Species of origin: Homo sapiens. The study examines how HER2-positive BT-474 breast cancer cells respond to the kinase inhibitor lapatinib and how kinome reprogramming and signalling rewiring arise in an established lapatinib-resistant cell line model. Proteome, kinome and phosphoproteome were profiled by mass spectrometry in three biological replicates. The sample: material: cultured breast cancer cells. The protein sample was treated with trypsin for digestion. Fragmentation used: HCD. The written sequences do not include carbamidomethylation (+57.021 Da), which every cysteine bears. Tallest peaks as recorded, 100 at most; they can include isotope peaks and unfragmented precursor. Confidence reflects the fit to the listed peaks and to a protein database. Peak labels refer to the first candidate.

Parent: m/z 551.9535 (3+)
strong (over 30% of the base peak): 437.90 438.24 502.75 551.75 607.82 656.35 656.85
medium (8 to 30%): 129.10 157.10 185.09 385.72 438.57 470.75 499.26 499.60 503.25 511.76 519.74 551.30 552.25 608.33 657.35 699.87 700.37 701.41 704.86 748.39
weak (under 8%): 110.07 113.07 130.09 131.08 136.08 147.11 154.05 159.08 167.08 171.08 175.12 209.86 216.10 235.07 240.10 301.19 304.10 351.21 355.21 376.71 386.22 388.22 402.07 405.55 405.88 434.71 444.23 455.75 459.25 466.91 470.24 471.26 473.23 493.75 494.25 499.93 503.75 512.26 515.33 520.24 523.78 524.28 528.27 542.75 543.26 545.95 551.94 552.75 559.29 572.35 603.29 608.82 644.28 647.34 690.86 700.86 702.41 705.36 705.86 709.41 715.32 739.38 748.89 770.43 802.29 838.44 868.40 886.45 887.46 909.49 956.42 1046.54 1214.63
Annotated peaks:
- y13++, 656.35
- y13++ iso1, 656.85
- y12++, 607.82
- y15+++, 499.26
- y14++, 699.87
- y13++ iso2, 657.35
- b15++, 704.86
- y15++, 748.39
- y14++ iso1, 700.37
- y12++ iso1, 608.33
- y15+++ iso1, 499.60
- y6, 572.35
- a2, 131.08
- b2, 159.08
- y15+++ iso2, 499.93
- y14++ iso2, 700.86
- y10++, 523.78
- b15++ iso1, 705.36
- y7++, 355.21
- y9, 909.49
- y15++ iso1, 748.89
- precursor-H2O+++, 545.95
- y1, 175.12
- y7, 709.41
- b10++, 473.23
- b15++ iso2, 705.86
- y11++, 559.29
- imm(H), 110.07
- y12, 1214.63
- y10++ iso1, 524.28
- y15-H2O++, 739.38
- y8, 838.44
- PPAHAE internal, 603.29
- y10, 1046.54
- y13-H2O++, 647.34
- y14-H2O++, 690.86
- y5, 515.33
Matches:
1) ASPSPPAHAEHGGVLAR [99%]
Molecular formula: C71H112N24O22
Mass error: +0.2 ppm
Share of listed intensity explained: 36%
Cleavages seen: 13 of 16
Source protein: Serine/threonine-protein kinase ULK1 (ULK1, O75385)
Residues: 476-492
Taxon: Homo sapiens